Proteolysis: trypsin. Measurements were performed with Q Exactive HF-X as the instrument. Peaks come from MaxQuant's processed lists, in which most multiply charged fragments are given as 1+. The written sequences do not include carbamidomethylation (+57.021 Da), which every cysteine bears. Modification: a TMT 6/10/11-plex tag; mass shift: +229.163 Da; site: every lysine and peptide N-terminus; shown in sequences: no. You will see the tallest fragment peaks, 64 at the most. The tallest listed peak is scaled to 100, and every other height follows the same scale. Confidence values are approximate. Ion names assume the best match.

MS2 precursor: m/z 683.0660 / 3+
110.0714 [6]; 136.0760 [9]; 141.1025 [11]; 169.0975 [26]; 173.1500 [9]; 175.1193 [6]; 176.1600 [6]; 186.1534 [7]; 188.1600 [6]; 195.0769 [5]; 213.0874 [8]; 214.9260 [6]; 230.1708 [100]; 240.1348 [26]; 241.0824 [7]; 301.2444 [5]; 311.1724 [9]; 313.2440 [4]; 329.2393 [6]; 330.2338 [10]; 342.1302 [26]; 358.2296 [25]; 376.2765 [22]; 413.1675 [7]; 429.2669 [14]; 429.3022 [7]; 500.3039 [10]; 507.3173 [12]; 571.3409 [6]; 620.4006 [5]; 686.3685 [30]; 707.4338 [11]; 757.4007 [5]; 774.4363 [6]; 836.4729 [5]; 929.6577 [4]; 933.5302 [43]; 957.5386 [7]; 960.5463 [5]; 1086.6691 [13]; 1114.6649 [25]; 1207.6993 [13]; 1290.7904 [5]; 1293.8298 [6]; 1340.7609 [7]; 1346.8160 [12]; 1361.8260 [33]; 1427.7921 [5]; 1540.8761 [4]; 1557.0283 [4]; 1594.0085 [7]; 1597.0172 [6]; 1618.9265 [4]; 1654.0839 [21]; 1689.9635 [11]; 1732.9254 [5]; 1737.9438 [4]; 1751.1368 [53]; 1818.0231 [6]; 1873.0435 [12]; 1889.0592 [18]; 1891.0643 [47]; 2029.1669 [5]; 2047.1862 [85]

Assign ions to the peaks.
y1 at 376.2765, y2 at 507.3173, y3 at 620.4006, y4 at 707.4338, y5 at 836.4729, y6 at 933.5302, y7 at 1290.7904, y8 at 1361.8260, y11 at 1618.9265, y12 at 1689.9635, b1 at 358.2296, b2 at 429.2669, b3 at 500.3039, b4 at 571.3409, b5 at 686.3685, b6 at 757.4007, b7 at 1114.6649, b9 at 1340.7609, b10 at 1427.7921, b11 at 1540.8761, a1 at 330.2338, a7 at 1086.6691, prec at 2047.1862, cleaved tag at 230.1708

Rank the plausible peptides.
QAAADAKPESLMK (secure)